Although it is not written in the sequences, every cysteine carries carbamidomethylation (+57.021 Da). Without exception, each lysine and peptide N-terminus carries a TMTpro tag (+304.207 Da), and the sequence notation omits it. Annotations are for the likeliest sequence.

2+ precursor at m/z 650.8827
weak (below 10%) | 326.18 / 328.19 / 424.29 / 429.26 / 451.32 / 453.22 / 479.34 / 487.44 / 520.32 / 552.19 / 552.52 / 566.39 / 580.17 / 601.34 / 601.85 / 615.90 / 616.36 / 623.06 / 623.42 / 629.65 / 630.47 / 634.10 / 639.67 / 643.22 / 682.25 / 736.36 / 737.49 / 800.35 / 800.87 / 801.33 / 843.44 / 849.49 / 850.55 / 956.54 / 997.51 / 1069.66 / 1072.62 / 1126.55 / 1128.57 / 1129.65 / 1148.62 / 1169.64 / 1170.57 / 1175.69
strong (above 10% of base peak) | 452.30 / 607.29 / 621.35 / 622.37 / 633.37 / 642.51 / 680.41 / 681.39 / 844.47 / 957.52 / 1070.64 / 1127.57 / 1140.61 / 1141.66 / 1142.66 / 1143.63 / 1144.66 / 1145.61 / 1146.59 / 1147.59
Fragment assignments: 621.35 is y5, 736.36 is y6, 849.49 is y7, 452.30 is b1, 680.41 is b3, 843.44 is b4, 956.54 is b5, 1069.66 is b6, 1126.55 is b7, 328.19 is y3-NH3, 424.29 is a1, 453.22 is b1 isotope
Match: FLDYLLGR (0.99)
Formula: C56[13C]7H98N12[15N]2O15
Calculated monoisotopic mass: 1299.7512 Da
Precursor error: -0.2 ppm
Matched intensity: 23%
Bonds covered: 7 of 7
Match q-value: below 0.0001
Protein's organism: Streptomyces formicae
Precursor neutral mass: 1299.751 Da
Order not shown by the fragments: none

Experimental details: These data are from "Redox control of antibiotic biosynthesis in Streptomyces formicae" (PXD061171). The sample was taken from Streptomyces formicae. Sample details: material: whole-cell biomass; medium: SFM agar; time: 5 days growth. The enzyme used for digestion was trypsin. Tandem mass spectra were obtained on Orbitrap Eclipse by means of CID fragmentation. Expect fragment mass errors of up to 0.5 m/z.